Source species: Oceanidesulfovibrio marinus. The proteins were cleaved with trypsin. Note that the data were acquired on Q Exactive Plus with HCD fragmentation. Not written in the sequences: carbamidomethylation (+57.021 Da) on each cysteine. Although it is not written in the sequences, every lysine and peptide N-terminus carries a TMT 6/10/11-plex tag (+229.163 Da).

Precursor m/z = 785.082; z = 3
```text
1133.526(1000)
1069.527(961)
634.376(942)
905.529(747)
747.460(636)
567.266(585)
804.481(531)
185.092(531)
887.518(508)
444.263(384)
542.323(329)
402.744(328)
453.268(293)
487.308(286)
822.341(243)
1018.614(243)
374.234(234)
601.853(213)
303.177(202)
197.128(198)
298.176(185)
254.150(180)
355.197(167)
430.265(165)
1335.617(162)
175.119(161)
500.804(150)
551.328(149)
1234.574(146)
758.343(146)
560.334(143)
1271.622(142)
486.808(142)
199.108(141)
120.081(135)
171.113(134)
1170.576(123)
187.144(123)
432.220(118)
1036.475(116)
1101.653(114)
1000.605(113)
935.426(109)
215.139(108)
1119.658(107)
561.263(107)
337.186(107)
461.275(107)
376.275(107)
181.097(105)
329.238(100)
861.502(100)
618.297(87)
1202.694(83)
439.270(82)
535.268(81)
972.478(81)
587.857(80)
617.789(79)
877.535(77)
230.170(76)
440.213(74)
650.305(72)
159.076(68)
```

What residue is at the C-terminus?
Arginine [R].

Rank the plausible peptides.
* GSLFLGTLTTPTINM[Oxidation]EEGAR | 99%

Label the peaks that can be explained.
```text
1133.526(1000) y10
1069.527(961) y10-64
634.376(942) b4
905.529(747) b7
747.460(636) b5
567.266(585) y10^2
804.481(531) b6
185.092(531) none
887.518(508) b7-18
444.263(384) none
542.323(329) none
402.744(328) none
453.268(293) none
487.308(286) b3
822.341(243) y7
1018.614(243) b8
374.234(234) none
601.853(213) none
303.177(202) y3
197.128(198) TL-18 internal
298.176(185) none
254.150(180) none
355.197(167) none
430.265(165) none
1335.617(162) y12
175.119(161) y1
500.804(150) none
551.328(149) none
1234.574(146) y11
758.343(146) y7-64
560.334(143) none
1271.622(142) y12-64
486.808(142) none
199.108(141) TP internal
120.081(135) imm F
171.113(134) LG internal
1170.576(123) y11-64
187.144(123) TL-28 internal
432.220(118) y4
1036.475(116) y9
1101.653(114) b9-18
1000.605(113) b8-18
935.426(109) y8
215.139(108) TL internal
1119.658(107) b9
561.263(107) y5
337.186(107) none
461.275(107) SLFL internal
376.275(107) none
181.097(105) TP-18 internal
329.238(100) none
861.502(100) none
618.297(87) y11^2 M+1
1202.694(83) b10-18
439.270(82) none
535.268(81) y10-64^2
972.478(81) y9-64
587.857(80) none
617.789(79) y11^2
877.535(77) a7
230.170(76) whole tag
440.213(74) none
650.305(72) none
159.076(68) GT internal
```

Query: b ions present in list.
b3, b4, b5, b6, b7, b8 and b9.

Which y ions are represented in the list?
y1, y3, y4, y5, y7, y8, y9, y10, y11 and y12.

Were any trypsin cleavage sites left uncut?
No.